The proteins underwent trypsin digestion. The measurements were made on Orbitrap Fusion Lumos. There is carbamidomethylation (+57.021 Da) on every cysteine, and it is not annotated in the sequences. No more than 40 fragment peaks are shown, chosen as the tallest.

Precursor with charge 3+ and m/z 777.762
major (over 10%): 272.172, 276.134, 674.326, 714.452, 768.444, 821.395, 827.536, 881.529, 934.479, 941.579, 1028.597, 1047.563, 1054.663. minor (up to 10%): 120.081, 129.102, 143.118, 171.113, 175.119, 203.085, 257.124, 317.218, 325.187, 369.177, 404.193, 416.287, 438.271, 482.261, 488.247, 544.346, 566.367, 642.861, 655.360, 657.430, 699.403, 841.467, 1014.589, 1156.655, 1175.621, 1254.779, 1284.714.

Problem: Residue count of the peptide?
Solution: The peptide has 19 residues.

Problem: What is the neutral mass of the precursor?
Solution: 2330.264 Da; that is (m/z − 1.00728) times 3.

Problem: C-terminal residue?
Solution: Arginine, symbol R.

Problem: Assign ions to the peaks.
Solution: y1 +R 175.119, y2 +P 272.172, y4 +TD 488.247, y5 +W 674.326, y6 +F 821.395, y7 +L 934.479, y8 +L 1047.563, y9 +Q 1175.621, b2 +AM 203.085, b6 655.360, b7 +I 768.444, b8 +I 881.529, b9 +F 1028.597, b10 +Q 1156.655, b11 +Q 1284.714, b11 2+ 642.861, b12 2+ +L 699.403, internal-QQ 257.124, internal-FQ 276.134, internal-PNI 325.187, internal-FQQ 404.193, internal-PNII 438.271, imm F 120.081

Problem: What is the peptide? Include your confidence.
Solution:
* AMLKPNIIFQQLLFWTDPR (99%)

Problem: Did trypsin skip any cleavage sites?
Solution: There are none.

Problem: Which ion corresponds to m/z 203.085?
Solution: The identity of the m/z 203.085 peak is b2: the first 2 residues (AM), charge 1+.

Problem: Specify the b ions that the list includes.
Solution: b2, b6, b7, b8, b9, b10, b11 and b12.

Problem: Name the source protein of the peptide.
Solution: Condensin complex subunit 3 (YCG1, Q06680), residues 795 to 813.